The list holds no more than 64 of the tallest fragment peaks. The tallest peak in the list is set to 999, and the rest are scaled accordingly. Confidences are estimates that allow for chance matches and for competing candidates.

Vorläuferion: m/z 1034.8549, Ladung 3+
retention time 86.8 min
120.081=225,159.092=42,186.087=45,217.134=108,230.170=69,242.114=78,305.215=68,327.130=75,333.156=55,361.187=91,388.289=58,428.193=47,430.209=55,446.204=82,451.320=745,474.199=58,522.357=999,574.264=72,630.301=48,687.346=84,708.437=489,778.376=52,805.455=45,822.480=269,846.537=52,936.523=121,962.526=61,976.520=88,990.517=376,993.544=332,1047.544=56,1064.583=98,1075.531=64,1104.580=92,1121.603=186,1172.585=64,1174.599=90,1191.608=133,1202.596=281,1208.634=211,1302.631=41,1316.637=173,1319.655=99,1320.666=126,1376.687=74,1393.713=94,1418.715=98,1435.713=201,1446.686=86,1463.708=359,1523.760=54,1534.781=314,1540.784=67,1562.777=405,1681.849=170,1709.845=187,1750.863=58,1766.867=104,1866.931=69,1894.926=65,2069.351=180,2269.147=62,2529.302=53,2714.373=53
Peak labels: y(1) +K[TMTpro] 451.320; y(2) +A 522.357; y(3) +W 708.437; y(4) +N 822.480; y(5) +N 936.523; y(6) +G 993.544; y(7) +A 1064.583; y(8) +G 1121.603; y(9) +S 1208.634; y(11) +GQ 1393.713; y(12) +F 1540.784; y(18) 2269.147; y(20) +IF 2529.302; y(22) +GQ 2714.373; b(3) +SGP 242.114; b(5) +FG 446.204; b(6) +Q 574.264; b(7) +I 687.346; b(9) +FR 990.517; b(11) +PD 1202.596; b(12) +N 1316.637; b(13) +F 1463.708; b(14) +V 1562.777; b(15) +F 1709.845; b(16) +G 1766.867; b(17) +Q 1894.926; y(4)-NH3 805.455; y(6)-NH3 976.520; y(8)-NH3 1104.580; y(9)-NH3 1191.608; y(11)-NH3 1376.687; y(12)-NH3 1523.760; y(21)-NH3++ 1320.666; b(5)-H2O 428.193; b(13)-NH3 1446.686; a(9) 962.526; a(11) 1174.599; a(13) 1435.713; a(14) 1534.781; a(15) 1681.849; a(17) 1866.931; GQ internal 186.087; PDN internal 327.130; FGQ internal 333.156; NFV internal 361.187; PFGQ internal 430.209; PDNF internal 474.199; imm F 120.081; imm W 159.092; whole tag 305.215
Match: SGPFGQIFRPDNFVFGQSGAGNNWAK[TMTpro]
Reliability: 0.99
Mods: a TMTpro tag on K26
Mass error: -0.1 ppm
Backbone bonds with an ion: 22 of 25
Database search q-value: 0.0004
Neutral mass: 3101.543 Da
Stretches of unproven order: S1-P3, P10-D11

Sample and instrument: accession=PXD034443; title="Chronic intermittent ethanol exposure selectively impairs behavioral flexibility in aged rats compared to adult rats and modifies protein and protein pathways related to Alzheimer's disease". Sample: Rattus norvegicus. Sample conditions: material: hippocampus; time: young adult (8 weeks old at start); tmt mix: ethanol gavage and water gavage rats; fraction: 21. Proteins were digested with trypsin. Acquired on Q Exactive HF.